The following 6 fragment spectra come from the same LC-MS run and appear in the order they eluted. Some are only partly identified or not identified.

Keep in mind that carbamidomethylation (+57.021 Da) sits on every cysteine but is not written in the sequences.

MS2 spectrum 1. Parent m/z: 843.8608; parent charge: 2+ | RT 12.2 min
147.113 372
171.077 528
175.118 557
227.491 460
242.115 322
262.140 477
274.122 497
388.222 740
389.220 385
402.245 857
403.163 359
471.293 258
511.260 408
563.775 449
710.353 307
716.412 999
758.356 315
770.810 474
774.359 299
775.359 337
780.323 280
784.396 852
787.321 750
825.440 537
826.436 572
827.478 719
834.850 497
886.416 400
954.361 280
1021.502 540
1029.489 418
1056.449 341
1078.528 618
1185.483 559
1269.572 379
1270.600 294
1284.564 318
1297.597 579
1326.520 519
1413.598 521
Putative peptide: LCEVEEGDKEDVDK plus a sodium ion in place of a proton (+21.982 Da), site not determined
How sure: good, 90%
Annotated peaks: [(147.113, "y1"), (262.140, "y2"), (274.122, "b2"), (403.163, "b3"), (770.810, "b13++"), (787.321, "y13++"), (834.850, "prec-H2O++"), (954.361, "b8"), (1056.449, "y9"), (1185.483, "y10"), (1284.564, "y11"), (1326.520, "b11"), (1413.598, "y12")]

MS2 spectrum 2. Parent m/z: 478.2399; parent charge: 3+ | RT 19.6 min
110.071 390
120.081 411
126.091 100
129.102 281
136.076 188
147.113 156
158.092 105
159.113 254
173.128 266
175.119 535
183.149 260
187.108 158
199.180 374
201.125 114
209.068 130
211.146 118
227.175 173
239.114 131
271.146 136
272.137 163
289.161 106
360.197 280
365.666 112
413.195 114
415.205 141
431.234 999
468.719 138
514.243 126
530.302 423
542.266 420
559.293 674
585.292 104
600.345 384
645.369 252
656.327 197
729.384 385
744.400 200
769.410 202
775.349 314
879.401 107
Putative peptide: FQHTFNVQAANR
How sure: firm, 99%
Annotated peaks: [(110.071, "imm H"), (120.081, "imm F"), (158.092, "y1-NH3"), (175.119, "y1"), (239.114, "int(HT)"), (272.137, "y2-NH3"), (289.161, "y2"), (360.197, "y3"), (413.195, "b3"), (431.234, "y4"), (514.243, "b4"), (542.266, "y5-NH3"), (559.293, "y5"), (775.349, "b6")]

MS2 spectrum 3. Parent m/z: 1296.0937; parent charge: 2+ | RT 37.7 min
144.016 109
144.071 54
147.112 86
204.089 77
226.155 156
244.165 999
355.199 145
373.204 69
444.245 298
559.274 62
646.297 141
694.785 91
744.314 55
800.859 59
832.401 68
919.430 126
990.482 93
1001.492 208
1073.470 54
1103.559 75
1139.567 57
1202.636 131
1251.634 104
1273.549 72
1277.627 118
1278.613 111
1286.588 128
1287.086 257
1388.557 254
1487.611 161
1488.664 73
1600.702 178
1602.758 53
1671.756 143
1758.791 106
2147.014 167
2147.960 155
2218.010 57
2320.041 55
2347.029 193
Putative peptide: GAESEDARQEEADVLASSVSDAEPK picked at isotope +1
How sure: firm, 99%
Annotated peaks: [(147.112, "y1"), (226.155, "y2-H2O"), (244.165, "y2"), (355.199, "y3-H2O"), (373.204, "y3"), (444.245, "y4"), (559.274, "y5"), (646.297, "y6"), (694.785, "b13++"), (744.314, "b14++"), (800.859, "b15++"), (832.401, "y8"), (919.430, "y9"), (990.482, "y10"), (1001.492, "y19++"), (1073.470, "b10"), (1103.559, "y11"), (1202.636, "y12"), (1273.549, "b12"), (1286.588, "prec-H2O++"), (1287.086, "prec-NH3++"), (1388.557, "b13"), (1487.611, "b14"), (1600.702, "b15"), (1671.756, "b16"), (1758.791, "b17"), (2218.010, "b22"), (2347.029, "b23")]

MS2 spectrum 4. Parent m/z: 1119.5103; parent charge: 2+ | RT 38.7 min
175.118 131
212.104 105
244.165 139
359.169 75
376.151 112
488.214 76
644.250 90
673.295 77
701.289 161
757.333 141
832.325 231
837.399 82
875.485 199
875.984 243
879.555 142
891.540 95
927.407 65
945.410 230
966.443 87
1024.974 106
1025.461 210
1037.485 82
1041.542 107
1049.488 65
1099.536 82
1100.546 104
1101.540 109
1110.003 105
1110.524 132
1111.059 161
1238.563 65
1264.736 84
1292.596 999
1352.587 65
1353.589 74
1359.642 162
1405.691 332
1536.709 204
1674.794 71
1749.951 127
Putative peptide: TSPYDHMLPSAAHFSEYAGR picked at isotope +1
How sure: good, 90%
Annotated peaks: [(175.118, "y1"), (376.151, "int(PYD)"), (644.250, "int(PYDHM)"), (673.295, "a6"), (701.289, "b6"), (757.333, "int(PYDHML)"), (832.325, "b7"), (837.399, "y15++"), (927.407, "b8-H2O"), (945.410, "b8"), (966.443, "y8"), (1024.974, "y18++"), (1037.485, "y9"), (1110.003, "prec-H2O++"), (1292.596, "y12"), (1405.691, "y13"), (1536.709, "y14")]

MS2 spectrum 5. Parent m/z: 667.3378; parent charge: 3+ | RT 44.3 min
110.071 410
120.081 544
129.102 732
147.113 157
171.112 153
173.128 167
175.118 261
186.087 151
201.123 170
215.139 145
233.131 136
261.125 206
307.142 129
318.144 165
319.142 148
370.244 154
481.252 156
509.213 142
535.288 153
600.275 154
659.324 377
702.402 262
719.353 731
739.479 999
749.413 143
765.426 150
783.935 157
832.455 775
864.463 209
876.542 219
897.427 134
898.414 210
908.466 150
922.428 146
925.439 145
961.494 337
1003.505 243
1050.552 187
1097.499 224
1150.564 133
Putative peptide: SGEESVHITVPDTITTWK
How sure: good, 90%
Annotated peaks: [(110.071, "imm H"), (129.102, "y1-H2O"), (147.113, "y1"), (481.252, "y8++"), (535.288, "y4"), (749.413, "y6"), (922.428, "b9-H2O"), (961.494, "y8")]

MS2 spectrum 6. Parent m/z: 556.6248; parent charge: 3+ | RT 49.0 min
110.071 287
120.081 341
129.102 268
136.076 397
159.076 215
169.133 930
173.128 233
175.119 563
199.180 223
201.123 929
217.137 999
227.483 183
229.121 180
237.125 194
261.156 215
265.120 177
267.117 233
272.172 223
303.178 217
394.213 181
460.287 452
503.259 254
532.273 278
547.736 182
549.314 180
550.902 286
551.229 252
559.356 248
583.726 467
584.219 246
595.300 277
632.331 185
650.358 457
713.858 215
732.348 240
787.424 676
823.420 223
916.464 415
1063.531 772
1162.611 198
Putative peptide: DLPPDTALLDLQNNK picked at isotope +1
How sure: speculative, 35%
Annotated peaks: [(129.102, "y1-H2O"), (201.123, "a2"), (229.121, "b2"), (261.156, "y2"), (503.259, "y4"), (823.420, "b8")]

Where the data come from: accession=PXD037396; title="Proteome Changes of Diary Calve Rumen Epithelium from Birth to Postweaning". Material from Bos taurus was analysed. Conditions of this sample: strain: Holstein; material: rumen epithelium. Protein cleavage by trypsin. Spectra were acquired by HCD fragmentation; the instrument was Q Exactive HF.